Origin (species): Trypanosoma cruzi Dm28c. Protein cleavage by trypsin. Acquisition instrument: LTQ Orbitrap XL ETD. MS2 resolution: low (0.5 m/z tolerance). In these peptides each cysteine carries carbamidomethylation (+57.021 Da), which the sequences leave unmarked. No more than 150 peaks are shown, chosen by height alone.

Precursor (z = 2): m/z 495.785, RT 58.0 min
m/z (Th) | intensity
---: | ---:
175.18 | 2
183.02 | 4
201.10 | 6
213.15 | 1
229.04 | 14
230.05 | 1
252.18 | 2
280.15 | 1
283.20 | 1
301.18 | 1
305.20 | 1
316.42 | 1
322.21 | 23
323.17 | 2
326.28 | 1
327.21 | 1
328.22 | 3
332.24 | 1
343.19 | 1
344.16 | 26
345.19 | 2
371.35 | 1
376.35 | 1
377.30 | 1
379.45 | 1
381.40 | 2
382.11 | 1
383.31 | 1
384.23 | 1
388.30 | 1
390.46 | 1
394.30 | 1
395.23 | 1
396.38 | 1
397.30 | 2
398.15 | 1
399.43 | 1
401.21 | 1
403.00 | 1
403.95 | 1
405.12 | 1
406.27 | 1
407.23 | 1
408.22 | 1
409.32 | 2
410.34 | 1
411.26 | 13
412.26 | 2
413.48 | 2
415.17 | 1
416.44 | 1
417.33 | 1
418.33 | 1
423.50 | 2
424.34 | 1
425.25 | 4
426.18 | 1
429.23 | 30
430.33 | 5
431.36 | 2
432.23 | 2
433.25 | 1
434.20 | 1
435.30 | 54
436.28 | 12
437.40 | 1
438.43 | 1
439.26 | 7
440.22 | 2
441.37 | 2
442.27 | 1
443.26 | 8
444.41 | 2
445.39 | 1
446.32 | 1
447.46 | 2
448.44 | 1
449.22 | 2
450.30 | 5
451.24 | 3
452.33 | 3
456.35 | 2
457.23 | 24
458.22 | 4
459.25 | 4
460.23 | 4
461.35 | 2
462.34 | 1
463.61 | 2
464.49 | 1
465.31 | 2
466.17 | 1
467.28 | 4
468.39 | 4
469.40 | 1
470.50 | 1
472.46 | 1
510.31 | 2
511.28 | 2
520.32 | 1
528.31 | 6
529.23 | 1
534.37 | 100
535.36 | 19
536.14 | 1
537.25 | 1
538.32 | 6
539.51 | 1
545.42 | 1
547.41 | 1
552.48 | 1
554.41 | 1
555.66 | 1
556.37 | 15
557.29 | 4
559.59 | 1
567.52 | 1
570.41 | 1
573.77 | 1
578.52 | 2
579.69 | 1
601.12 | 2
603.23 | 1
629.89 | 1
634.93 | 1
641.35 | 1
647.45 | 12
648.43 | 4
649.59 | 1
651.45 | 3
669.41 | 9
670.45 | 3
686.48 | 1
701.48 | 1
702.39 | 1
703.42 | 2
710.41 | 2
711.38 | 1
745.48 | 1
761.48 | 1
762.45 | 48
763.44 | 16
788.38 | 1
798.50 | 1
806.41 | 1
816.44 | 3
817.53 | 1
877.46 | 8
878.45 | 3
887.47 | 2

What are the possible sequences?
LDDIVLFR [98%]

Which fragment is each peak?
a2 at 201.10; b2 at 229.04; y2 at 322.21; b3 at 344.16; a4 at 429.23; y3 at 435.30; y3 13C at 436.28; b4 at 457.23; b4 13C at 458.22; a5 at 528.31; y4 at 534.37; y4 13C at 535.36; b5-H2O at 538.32; b5-H2O 13C at 539.51; b5 at 556.37; b5 13C at 557.29; y5 at 647.45; y5 13C at 648.43; b6-H2O at 651.45; b6 at 669.41; b6 13C at 670.45; y6 at 762.45; y6 13C at 763.44; b7 at 816.44; b7 13C at 817.53; y7 at 877.46; y7 13C at 878.45

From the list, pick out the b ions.
b2, b3, b4, b5, b6 and b7.

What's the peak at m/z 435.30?
That's y3 at m/z 435.30, in other words the last 3 residues (LFR), charge 1+.

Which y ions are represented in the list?
y2, y3, y4, y5, y6 and y7.